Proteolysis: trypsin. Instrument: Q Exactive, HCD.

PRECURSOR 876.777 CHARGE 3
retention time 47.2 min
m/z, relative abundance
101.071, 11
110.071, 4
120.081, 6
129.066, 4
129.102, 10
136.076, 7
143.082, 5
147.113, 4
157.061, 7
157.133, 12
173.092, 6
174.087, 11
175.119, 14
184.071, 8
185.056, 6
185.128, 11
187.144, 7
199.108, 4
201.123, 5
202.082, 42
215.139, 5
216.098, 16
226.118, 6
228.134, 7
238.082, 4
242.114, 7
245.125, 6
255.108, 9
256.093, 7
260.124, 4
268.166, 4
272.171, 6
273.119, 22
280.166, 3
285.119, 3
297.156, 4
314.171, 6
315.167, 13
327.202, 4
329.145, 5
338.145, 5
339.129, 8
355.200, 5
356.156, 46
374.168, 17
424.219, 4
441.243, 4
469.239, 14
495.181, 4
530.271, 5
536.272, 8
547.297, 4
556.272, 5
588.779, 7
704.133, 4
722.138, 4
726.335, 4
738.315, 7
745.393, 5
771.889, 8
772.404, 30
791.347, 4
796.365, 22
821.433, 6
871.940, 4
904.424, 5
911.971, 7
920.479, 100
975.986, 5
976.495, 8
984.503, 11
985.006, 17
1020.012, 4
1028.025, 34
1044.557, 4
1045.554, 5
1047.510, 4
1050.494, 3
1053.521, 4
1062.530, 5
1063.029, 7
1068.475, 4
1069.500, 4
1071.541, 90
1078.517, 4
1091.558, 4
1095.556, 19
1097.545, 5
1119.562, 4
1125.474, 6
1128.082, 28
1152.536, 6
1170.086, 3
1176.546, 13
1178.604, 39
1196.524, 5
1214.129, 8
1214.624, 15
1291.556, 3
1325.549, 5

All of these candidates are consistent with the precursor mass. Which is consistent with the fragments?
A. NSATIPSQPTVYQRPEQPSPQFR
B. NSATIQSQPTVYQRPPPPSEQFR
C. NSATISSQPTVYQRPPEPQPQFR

C. Matched b and y ion counts: 10 for A, 8 for B and 17 for C.

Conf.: 99%
What each peak is: imm. Q 101.071, imm. F 120.081, imm. Y 136.076, AT internal 173.092, a2 174.087, y1 175.119, b2-H2O 184.071, b2-NH3 185.056, TI-CO internal 187.144, PT internal 199.108, IS internal 201.123, b2 202.082, TI internal 215.139, SQ internal 216.098, QP internal 226.118, SAT-H2O internal 242.114, a3 245.125, b3-H2O 255.108, b3-NH3 256.093, SAT internal 260.124, b3 273.119, b4-H2O 356.156, b4 374.168, b5-H2O 469.239, y4-NH3 530.271, y4 547.297, b6-H2O 556.272, PTVYQR internal 745.393, y12^2 771.889, y6 772.404, y13^2 821.433, y14^2 871.940, y15-NH3^2 911.971, y15^2 920.479, y16-NH3^2 975.986, y16-NH3^2+i 976.495, y16^2 984.503, y16^2+i 985.006, y17^2 1028.025, y18-H2O^2 1062.530, y18-NH3^2 1063.029, b11-NH3 1069.500, y18^2 1071.541, y9-NH3 1078.517, y9 1095.556, y19-NH3^2 1119.562, y19^2 1128.082, y20-NH3^2 1170.086, y20^2 1178.604, y21^2 1214.129, y21^2+i 1214.624